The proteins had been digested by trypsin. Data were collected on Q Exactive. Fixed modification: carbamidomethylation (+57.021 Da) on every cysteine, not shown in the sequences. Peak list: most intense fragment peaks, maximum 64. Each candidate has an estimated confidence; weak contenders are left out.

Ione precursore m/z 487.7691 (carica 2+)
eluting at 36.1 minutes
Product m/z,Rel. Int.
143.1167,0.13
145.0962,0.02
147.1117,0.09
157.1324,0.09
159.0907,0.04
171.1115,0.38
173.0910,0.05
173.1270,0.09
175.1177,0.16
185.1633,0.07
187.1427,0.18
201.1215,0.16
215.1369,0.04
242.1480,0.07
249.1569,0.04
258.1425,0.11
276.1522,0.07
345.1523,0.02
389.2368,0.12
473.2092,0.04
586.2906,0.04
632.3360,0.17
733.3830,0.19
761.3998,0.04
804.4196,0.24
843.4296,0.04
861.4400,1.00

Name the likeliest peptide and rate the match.
IGATGWIEK
Conf.: 99%

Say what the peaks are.
143.1167 a(2), 145.0962 internal-AT-CO, 147.1117 y(1), 159.0907 imm. W, 171.1115 b(2), 173.0910 internal-AT, 242.1480 b(3), 258.1425 y(2)-H2O, 276.1522 y(2), 345.1523 internal-TGW, 389.2368 y(3), 586.2906 b(6), 632.3360 y(5), 733.3830 y(6), 804.4196 y(7), 843.4296 y(8)-H2O, 861.4400 y(8)

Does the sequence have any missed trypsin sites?
There are none.

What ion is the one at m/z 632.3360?
m/z 632.3360 = y(5); the last 5 residues (GWIEK), charge 1+.